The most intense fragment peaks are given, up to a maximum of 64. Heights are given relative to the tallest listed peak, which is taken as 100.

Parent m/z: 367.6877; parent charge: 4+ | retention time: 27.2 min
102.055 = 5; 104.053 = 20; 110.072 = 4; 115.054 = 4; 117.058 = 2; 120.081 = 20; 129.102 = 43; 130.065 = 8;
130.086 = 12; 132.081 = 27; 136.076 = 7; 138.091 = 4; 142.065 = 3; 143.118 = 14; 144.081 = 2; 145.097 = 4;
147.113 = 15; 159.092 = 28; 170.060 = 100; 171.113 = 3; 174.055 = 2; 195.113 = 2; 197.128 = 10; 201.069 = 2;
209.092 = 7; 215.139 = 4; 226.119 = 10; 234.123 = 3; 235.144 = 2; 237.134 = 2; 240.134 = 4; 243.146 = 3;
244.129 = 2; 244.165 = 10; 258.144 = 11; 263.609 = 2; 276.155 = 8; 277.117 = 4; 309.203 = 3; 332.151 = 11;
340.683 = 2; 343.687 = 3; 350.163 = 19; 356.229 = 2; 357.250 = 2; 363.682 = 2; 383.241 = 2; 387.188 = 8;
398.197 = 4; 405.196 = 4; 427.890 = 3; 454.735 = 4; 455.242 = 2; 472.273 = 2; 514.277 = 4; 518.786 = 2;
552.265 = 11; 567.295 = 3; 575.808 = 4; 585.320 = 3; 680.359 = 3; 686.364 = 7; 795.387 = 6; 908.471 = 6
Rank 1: WMNKLDKFEEK - 99%
Chemical formula: C67H102N16O19S; Theoretical neutral mass: 1466.7228 Da; Error: -0.7 ppm; Intensity explained: 42%; Bond coverage: 10 of 10; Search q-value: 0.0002; Precursor neutral mass: 1466.722 Da; Stretches of unproven order: none
Labelled peaks: imm(E) at 102.055 | imm(M) at 104.053 | imm(F) at 120.081 | y1-H2O+ at 129.102 | y1-NH3+ at 130.086 | y1+ at 147.113 | imm(W) at 159.092 | y2-H2O+ at 258.144 | y2+ at 276.155 | y5++ at 340.683 | int. NKL at 356.229 | y3-H2O+ at 387.188 | y6++ at 398.197 | y3+ at 405.196 | y10+++ at 427.890 | y7++ at 454.735 | y8++ at 518.786 | y4+ at 552.265 | y9-NH3++ at 567.295 | y9++ at 575.808 | y5+ at 680.359 | y6+ at 795.387 | y7+ at 908.471

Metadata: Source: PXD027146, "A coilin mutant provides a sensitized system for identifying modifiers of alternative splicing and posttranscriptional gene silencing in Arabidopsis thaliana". The analysed material came from Arabidopsis thaliana. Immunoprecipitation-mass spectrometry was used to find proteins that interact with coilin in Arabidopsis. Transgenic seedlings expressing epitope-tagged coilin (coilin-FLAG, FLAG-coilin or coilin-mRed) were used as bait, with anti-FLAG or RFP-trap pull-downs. Sample details: strain: Col-0; material: seedlings; time: 2 weeks old. enzyme=trypsin. MS2 spectra: HCD, acquired on Q Exactive.